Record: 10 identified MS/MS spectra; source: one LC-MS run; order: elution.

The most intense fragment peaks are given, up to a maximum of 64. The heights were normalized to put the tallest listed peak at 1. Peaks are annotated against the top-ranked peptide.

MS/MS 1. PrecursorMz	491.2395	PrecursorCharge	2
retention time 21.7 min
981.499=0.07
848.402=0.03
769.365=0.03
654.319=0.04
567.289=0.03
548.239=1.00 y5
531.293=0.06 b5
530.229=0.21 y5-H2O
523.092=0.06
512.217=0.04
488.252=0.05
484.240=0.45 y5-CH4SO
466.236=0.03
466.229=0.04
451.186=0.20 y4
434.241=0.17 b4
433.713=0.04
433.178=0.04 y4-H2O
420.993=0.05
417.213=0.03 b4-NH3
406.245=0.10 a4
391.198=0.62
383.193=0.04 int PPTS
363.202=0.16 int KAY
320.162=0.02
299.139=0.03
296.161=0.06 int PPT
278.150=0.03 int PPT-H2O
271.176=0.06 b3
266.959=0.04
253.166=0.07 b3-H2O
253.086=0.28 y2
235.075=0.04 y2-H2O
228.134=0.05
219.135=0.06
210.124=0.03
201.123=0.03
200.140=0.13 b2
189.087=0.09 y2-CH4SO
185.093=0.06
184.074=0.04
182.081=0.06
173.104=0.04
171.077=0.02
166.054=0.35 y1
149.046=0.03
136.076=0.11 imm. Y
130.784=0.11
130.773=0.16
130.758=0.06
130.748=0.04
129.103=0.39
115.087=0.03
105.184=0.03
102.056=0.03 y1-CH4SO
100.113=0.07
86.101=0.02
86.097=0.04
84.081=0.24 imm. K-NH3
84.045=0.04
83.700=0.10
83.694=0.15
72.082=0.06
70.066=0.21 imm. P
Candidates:
* AKAYPPTSM[Oxidation]	secure, 99%
Intensity explained: 58%

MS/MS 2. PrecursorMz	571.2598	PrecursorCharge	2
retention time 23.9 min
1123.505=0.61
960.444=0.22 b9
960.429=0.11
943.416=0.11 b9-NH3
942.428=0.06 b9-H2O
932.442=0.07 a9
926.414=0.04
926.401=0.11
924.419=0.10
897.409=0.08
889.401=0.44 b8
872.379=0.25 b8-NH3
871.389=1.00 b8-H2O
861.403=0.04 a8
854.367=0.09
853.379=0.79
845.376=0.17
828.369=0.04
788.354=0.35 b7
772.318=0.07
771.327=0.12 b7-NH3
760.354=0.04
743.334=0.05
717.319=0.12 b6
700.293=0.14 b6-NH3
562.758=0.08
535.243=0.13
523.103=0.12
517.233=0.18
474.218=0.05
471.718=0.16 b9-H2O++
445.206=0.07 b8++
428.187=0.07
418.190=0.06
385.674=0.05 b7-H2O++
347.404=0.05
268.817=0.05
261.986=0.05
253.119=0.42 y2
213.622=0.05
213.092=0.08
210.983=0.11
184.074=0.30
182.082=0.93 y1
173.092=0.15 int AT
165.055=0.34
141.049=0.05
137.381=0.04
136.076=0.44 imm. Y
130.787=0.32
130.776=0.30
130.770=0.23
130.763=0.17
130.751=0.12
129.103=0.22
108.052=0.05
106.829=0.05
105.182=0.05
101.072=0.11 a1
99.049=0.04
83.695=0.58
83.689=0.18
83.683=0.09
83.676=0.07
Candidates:
* QTERDSATAY	probable, 90%
Intensity explained: 44%

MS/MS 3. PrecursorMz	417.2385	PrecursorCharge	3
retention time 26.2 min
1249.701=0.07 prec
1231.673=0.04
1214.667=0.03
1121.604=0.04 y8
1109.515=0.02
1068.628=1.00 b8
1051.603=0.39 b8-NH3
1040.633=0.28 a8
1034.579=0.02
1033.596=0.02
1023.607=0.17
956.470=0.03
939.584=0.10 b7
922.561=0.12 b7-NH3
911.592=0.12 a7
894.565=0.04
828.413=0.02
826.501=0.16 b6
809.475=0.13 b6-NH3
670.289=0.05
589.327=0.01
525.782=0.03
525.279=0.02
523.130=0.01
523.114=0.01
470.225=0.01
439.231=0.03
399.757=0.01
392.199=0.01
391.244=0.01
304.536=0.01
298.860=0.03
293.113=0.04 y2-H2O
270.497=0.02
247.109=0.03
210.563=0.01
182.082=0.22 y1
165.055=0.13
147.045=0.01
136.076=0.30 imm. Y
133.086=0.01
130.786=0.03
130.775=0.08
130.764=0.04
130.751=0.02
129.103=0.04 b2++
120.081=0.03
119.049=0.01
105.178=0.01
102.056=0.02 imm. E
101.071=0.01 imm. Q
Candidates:
* KKRRQELEY	secure, 99%
Intensity explained: 73%

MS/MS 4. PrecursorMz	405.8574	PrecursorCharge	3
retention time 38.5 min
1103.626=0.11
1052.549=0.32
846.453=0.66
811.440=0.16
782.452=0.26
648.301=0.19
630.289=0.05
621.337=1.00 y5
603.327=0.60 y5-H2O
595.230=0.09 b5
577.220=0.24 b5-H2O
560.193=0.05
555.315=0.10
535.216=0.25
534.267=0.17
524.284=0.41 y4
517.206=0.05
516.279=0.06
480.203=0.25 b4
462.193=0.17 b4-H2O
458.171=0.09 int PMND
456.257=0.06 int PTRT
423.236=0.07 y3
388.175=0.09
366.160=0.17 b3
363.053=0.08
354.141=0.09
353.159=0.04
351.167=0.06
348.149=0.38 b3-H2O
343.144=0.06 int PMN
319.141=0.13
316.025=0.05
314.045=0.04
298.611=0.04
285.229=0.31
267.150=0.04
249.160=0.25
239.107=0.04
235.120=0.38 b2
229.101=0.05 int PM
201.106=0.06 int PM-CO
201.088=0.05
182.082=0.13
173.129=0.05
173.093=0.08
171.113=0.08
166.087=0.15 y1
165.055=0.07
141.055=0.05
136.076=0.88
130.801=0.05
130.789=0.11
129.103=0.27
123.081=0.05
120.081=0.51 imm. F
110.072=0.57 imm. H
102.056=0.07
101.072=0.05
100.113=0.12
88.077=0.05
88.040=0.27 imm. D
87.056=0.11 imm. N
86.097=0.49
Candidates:
* HPMNDPTRTF	secure, 99%
Intensity explained: 47%

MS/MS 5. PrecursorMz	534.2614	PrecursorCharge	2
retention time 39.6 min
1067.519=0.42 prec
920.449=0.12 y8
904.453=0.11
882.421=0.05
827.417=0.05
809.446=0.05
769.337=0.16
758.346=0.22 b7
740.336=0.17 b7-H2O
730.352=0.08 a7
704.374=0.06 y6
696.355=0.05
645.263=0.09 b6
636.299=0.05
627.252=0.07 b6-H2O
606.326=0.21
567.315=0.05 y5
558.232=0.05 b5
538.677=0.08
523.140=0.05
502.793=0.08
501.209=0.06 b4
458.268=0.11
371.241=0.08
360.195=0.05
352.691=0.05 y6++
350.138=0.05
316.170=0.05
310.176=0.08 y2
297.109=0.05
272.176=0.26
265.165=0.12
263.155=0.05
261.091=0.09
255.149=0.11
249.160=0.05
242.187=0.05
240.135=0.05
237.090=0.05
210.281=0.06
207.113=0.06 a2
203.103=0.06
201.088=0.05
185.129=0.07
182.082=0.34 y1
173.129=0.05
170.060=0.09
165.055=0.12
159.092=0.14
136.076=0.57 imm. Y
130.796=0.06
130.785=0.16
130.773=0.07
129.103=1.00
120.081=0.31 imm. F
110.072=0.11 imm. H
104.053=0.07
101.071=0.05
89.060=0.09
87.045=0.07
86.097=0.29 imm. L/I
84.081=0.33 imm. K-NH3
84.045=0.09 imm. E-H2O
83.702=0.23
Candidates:
* FSEHGSLKY	secure, 99%
Intensity explained: 44%

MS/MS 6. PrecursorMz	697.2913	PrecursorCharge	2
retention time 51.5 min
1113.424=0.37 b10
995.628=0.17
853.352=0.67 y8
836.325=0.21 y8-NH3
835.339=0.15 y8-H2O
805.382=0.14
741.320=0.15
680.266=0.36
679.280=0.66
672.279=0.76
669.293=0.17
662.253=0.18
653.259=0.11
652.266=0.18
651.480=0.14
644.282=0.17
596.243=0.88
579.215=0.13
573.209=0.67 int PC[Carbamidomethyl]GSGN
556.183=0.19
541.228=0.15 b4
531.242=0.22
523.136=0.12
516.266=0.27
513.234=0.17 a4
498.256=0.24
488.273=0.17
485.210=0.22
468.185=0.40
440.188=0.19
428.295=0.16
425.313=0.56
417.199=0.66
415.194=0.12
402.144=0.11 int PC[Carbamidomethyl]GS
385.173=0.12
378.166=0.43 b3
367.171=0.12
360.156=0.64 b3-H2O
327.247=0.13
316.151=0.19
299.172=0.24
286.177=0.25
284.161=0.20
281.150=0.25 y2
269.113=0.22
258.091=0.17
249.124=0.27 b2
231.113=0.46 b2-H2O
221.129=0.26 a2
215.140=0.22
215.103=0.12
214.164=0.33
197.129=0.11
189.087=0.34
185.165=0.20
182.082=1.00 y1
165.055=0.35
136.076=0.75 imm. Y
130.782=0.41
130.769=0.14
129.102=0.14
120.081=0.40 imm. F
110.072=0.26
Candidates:
* FTEYPC[Carbamidomethyl]GSGNVY	probable, 90%
Intensity explained: 37%

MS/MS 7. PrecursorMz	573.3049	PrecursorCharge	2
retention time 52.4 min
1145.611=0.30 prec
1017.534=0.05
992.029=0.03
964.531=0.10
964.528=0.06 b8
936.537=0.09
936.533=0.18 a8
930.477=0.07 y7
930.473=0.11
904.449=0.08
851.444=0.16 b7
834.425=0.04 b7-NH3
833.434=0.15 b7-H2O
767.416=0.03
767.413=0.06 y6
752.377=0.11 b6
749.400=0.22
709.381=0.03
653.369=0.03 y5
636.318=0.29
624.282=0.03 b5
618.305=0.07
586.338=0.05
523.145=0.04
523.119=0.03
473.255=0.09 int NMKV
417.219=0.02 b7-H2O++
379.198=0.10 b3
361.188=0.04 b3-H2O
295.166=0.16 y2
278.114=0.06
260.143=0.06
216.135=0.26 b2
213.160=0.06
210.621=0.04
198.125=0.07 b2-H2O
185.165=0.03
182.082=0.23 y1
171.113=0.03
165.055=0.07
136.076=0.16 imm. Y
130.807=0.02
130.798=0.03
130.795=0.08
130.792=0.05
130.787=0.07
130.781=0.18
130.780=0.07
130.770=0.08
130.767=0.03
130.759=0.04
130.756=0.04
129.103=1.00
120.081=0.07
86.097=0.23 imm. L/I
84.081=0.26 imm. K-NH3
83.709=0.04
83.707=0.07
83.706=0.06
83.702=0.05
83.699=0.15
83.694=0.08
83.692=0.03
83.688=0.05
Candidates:
* SKYNMKVLY	secure, 99%
Intensity explained: 42%

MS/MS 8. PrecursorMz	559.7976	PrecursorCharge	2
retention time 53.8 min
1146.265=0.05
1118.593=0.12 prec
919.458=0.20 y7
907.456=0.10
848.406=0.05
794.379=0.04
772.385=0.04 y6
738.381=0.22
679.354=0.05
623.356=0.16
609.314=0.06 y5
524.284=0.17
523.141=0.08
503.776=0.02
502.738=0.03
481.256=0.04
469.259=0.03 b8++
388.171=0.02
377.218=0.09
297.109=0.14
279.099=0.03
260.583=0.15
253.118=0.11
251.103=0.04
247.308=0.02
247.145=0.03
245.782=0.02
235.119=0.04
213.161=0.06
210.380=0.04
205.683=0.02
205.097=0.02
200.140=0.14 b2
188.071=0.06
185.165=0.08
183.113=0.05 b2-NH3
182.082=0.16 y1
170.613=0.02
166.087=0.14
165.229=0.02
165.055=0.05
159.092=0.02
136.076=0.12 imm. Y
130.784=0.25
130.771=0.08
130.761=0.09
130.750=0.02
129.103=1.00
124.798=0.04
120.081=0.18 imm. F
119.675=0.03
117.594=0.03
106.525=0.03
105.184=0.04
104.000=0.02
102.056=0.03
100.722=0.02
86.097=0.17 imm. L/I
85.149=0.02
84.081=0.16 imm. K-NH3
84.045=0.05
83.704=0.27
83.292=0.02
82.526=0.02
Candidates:
* KAFYDAIKY	probable, 95%
Intensity explained: 25%

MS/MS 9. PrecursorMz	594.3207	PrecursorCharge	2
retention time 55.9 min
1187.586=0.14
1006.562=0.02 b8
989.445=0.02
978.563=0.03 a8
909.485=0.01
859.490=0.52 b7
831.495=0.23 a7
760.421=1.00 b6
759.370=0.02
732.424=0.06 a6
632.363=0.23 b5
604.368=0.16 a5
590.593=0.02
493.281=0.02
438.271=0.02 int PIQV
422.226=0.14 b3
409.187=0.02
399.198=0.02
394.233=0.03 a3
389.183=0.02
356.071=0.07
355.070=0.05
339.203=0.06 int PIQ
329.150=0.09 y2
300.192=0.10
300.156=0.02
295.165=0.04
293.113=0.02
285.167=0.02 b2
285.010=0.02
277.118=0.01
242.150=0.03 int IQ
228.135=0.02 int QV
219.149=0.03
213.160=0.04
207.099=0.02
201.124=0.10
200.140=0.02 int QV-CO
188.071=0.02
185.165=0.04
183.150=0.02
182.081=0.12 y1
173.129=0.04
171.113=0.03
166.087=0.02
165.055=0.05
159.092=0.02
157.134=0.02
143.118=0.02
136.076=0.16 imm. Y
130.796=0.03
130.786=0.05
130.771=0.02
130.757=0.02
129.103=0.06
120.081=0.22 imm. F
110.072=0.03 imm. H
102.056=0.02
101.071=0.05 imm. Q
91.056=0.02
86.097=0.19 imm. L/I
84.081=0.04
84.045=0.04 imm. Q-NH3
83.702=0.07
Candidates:
* RQHPIQVFY	secure, 99%
Intensity explained: 71%

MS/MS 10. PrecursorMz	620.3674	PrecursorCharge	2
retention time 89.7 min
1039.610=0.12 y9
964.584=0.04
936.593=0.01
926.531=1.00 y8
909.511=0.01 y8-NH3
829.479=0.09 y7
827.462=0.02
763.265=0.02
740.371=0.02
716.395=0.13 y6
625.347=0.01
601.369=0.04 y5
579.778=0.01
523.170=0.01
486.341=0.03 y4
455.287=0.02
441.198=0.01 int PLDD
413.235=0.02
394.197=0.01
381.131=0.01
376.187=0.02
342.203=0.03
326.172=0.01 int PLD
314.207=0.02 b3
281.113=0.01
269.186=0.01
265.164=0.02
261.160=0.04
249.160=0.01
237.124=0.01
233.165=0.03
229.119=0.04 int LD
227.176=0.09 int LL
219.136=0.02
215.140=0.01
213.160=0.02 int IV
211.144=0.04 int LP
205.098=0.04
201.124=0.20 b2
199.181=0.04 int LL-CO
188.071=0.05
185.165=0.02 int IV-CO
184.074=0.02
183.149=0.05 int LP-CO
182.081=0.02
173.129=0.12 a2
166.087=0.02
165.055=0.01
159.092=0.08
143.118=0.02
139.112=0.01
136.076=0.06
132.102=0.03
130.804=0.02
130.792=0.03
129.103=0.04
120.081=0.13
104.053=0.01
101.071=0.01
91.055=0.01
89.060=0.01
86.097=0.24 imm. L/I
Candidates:
* SLLPLDDIVRV	secure, 99%
Intensity explained: 69%

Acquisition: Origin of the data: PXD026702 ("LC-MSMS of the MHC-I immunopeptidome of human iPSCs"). Source organism: Homo sapiens. The study profiles MHC class I-presented peptides of human induced pluripotent stem cells to find pluripotency-associated peptides that could serve as shared tumor-specific antigens. Three iPSC lines were analysed either untreated or after interferon gamma treatment to raise MHC-I levels, each in two technical injections. No enzymatic digestion preceded the measurement of these peptides. Instrument used: Q Exactive HF.